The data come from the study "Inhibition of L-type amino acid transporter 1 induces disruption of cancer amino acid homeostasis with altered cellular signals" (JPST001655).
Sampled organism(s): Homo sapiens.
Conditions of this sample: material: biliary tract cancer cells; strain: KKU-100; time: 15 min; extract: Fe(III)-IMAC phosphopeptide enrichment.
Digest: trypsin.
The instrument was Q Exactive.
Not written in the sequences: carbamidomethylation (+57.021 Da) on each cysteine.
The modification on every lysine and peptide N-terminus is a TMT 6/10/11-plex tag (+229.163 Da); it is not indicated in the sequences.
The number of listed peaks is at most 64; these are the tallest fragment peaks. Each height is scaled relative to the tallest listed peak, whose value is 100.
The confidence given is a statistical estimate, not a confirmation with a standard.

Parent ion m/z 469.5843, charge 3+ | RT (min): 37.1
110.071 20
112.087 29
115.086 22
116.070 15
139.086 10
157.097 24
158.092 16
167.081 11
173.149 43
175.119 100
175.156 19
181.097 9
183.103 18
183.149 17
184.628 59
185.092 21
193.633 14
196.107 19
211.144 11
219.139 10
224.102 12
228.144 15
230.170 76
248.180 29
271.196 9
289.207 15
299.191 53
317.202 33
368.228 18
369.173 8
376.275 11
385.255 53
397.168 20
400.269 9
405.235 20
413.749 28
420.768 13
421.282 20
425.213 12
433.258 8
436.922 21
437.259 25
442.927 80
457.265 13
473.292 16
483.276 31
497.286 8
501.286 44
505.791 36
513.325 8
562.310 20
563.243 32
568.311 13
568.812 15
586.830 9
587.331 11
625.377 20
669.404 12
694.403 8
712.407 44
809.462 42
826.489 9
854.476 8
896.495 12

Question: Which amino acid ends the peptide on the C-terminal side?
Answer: Arginine (R)

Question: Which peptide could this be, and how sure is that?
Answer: S[Phospho]PSPSTRPIR 99%

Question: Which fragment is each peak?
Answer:
175.119,y1
385.255,y3
826.489,y7
413.749,y7++
457.265,y8++
505.791,y9++
397.168,b1
158.092,y1-NH3
368.228,y3-NH3
625.377,y5-NH3
712.407,y6-NH3
809.462,y7-NH3
405.235,y7-NH3++
896.495,y8-NH3
483.276,b3-H3PO4
563.243,b3-H2O
369.173,a1
436.922,precursor-H3PO4+++
112.087,imm(R-NH3)
230.170,intact tag
437.259,precursor-H3PO4+++ M+1

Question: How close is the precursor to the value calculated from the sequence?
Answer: A theoretical m/z of 469.5833 puts the error at +2.1 ppm.